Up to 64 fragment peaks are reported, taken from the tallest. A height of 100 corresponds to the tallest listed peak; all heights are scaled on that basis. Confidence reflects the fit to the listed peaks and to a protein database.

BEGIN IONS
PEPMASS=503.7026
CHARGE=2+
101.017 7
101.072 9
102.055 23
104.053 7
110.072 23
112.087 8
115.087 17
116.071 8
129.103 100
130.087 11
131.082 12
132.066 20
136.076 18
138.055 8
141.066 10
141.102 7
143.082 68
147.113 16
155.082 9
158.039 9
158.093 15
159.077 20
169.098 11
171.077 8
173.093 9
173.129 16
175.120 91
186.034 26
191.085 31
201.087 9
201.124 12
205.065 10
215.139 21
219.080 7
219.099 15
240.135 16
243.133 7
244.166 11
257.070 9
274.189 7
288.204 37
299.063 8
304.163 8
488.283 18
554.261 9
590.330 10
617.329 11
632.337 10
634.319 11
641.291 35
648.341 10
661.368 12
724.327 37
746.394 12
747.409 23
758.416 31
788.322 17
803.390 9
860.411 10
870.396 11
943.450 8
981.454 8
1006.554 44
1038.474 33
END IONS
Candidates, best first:
1. SMM[+15.9949]SSYER | near certain, 99%
PTMs: oxidation on M3
Elemental formula: C39H63N11O16S2
Monoisotopic mass: 1005.3896 Da
Precursor error: +1.1 ppm
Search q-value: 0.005
Protein match: Protein SON (SON, P18583)
Protein positions: 1008-1015
Protein's organism: Homo sapiens
Order taken from the database: S1-M2, S5-Y6
Annotation: 175.120 [y1], 304.163 [y2], 554.261 [y4], 641.291 [y5], 788.322 [y6], 219.080 [b2], 158.093 [y1-NH3], 724.327 [y6-CH4SO], 191.085 [a2], 102.055 [Imm-E], 104.053 [Imm-M], 112.087 [Imm-R-NH3], 136.076 [Imm-Y]

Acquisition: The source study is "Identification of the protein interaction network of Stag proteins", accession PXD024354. organism=Homo sapiens. The digesting enzyme was trypsin. Recorded on Q Exactive. Where isotope peaks gave a fragment's charge, it was converted to its singly charged m/z.